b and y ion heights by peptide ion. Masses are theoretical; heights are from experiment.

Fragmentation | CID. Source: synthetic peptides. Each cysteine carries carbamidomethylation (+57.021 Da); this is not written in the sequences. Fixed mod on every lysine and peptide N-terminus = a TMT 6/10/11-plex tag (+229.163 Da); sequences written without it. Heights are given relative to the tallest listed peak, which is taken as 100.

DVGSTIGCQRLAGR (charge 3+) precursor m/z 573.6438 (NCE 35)
175.119 (5.0) "y1"
232.140 (4.0) "y2"
286.685 (3.0) "y5++"
303.178 (7.0) "y3"
345.197 (22.0) "b1"
350.714 (4.0) "y6++"
416.262 (21.0) "y4"
444.266 (8.0) "b2"
459.240 (4.0) "y8++"
501.287 (13.0) "b3"
515.782 (10.0) "y9++"
566.306 (3.0) "y10++"
588.319 (11.0) "b4"
609.822 (2.0) "y11++"
638.333 (25.0) "y12++"
652.335 (20.0) "b10++"
687.867 (100.0) "y13++"
689.367 (56.0) "b5"
700.421 (2.0) "y6"
708.877 (11.0) "b11++"
744.396 (21.0) "b12++"
772.906 (46.0) "b13++"
802.451 (11.0) "b6"
859.472 (10.0) "b7"
860.452 (4.0) "y7"
917.473 (2.0) "y8"
1019.503 (2.0) "b8"
1147.562 (1.0) "b9"

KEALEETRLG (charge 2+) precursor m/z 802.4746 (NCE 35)
345.224 (5.9) "y3"
444.743 (1.5) "y8++"
446.272 (72.1) "y4"
515.321 (14.7) "b5++"
575.315 (26.5) "y5"
579.842 (16.2) "b6++"
587.428 (26.5) "b1"
630.366 (16.2) "b7++"
704.357 (7.4) "y6"
708.417 (100.0) "b8++"
716.471 (52.9) "b2"
764.959 (98.5) "b9++"
787.508 (16.2) "b3"
817.441 (7.4) "y7"
888.479 (38.2) "y8"
900.592 (16.2) "b4"
1017.521 (22.1) "y9"
1029.635 (48.5) "b5"
1158.677 (82.4) "b6"
1259.725 (5.9) "b7"

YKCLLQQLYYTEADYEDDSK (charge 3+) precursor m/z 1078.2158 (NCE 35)
376.276 (7.0) "y1"
393.234 (2.0) "b1"
455.765 (2.0) "b3++"
463.308 (18.0) "y2"
512.307 (5.0) "b4++"
568.849 (7.0) "b5++"
578.335 (13.0) "y3"
632.878 (14.0) "b6++"
693.362 (13.0) "y4"
696.907 (71.0) "b7++"
701.315 (2.0) "y10++"
750.491 (3.0) "b2"
753.449 (96.0) "b8++"
782.846 (2.0) "y11++"
822.404 (22.0) "y5"
834.981 (100.0) "b9++"
864.378 (1.0) "y12++"
910.522 (3.0) "b3"
916.513 (58.0) "b10++"
920.920 (3.0) "y13++"
967.036 (36.0) "b11++"
985.468 (37.0) "y6"
1023.606 (14.0) "b4"
1031.558 (47.0) "b12++"
1048.979 (4.0) "y15++"
1067.076 (6.0) "b13++"
1100.495 (28.0) "y7"
1105.521 (1.0) "y16++"
1124.590 (59.0) "b14++"
1136.690 (10.0) "b5"
1162.063 (1.0) "y17++"
1171.532 (34.0) "y8"
1206.121 (14.0) "b15++"
1264.749 (11.0) "b6"
1270.643 (16.0) "b16++"
1300.574 (18.0) "y9"
1328.156 (4.0) "b17++"
1385.670 (20.0) "b18++"
1392.807 (5.0) "b7"
1401.622 (31.0) "y10"
1420.707 (3.0) "y19++"
1429.186 (2.0) "b19++"
1505.891 (7.0) "b8"
1564.685 (21.0) "y11"
1668.955 (5.0) "b9"
1727.749 (12.0) "y12"
1832.018 (2.0) "b10"
1840.833 (3.0) "y13"

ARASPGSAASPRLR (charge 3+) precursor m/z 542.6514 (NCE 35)
175.119 (30.0) "y1"
229.158 (10.0) "b2++"
271.182 (10.0) "y4++"
288.203 (10.0) "y2"
308.192 (20.0) "b4++"
350.217 (10.0) "y6++"
385.230 (40.0) "b6++"
385.735 (10.0) "y7++"
428.746 (30.0) "b7++"
429.251 (20.0) "y8++"
457.308 (20.0) "b2"
464.264 (50.0) "b8++"
499.783 (70.0) "b9++"
506.288 (30.0) "y10++"
585.323 (30.0) "y12++"
628.389 (30.0) "y5"
669.876 (80.0) "b12++"
699.426 (30.0) "y6"
712.430 (50.0) "b5"
726.418 (100.0) "b13++"
770.463 (10.0) "y7"

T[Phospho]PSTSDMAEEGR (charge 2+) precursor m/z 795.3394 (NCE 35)
232.140 (1.0) "y2"
361.183 (4.0) "y3"
411.184 (33.0) "b1"
490.226 (2.0) "y4"
561.263 (3.0) "y5"
692.303 (28.0) "y6"
696.317 (1.0) "b4"
807.330 (3.0) "y7"
894.362 (4.0) "y8"
898.376 (11.0) "b6"
995.410 (5.0) "y9"
1029.416 (2.0) "b7"
1082.442 (2.0) "y10"
1100.453 (1.0) "b8"
1179.495 (100.0) "y11"
1229.496 (4.0) "b9"
1358.538 (3.0) "b10"

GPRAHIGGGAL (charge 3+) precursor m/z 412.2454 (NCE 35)
132.102 (14.0) "y1"
203.139 (4.0) "y2"
374.203 (7.0) "y5"
431.266 (5.0) "b6++"
459.777 (4.0) "b7++"
487.287 (2.0) "y6"
488.288 (9.0) "b8++"
516.799 (84.0) "b9++"
552.317 (100.0) "b10++"

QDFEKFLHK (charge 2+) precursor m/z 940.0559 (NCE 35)
358.229 (9.0) "b1"
376.276 (53.0) "y1"
473.256 (52.0) "b2"
513.335 (54.0) "y2"
553.816 (2.0) "b5++"
565.876 (12.0) "y5++"
620.324 (9.0) "b3"
626.419 (23.0) "y3"
627.350 (12.0) "b6++"
630.397 (4.0) "y6++"
683.892 (15.0) "b7++"
703.932 (100.0) "y7++"
749.367 (37.0) "b4"
752.422 (48.0) "b8++"
761.445 (35.0) "y8++"
773.487 (27.0) "y4"
1106.625 (26.0) "b5"
1130.745 (43.0) "y5"
1253.693 (33.0) "b6"
1259.788 (7.0) "y6"
1366.777 (60.0) "b7"
1406.856 (66.0) "y7"
1503.836 (64.0) "b8"
1521.883 (32.0) "y8"

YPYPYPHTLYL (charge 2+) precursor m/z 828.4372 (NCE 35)
295.165 (1.0) "y2"
393.234 (8.0) "b1"
574.292 (15.0) "b7++"
624.816 (53.0) "b8++"
646.356 (2.0) "y5"
653.350 (15.0) "b3"
681.358 (50.0) "b9++"
743.409 (18.0) "y6"
750.402 (2.0) "b4"
762.890 (100.0) "b10++"
913.466 (55.0) "b5"
1003.525 (6.0) "y8"
1010.518 (2.0) "b6"
1147.577 (8.0) "b7"
1248.625 (1.0) "b8"
1263.641 (8.0) "y10"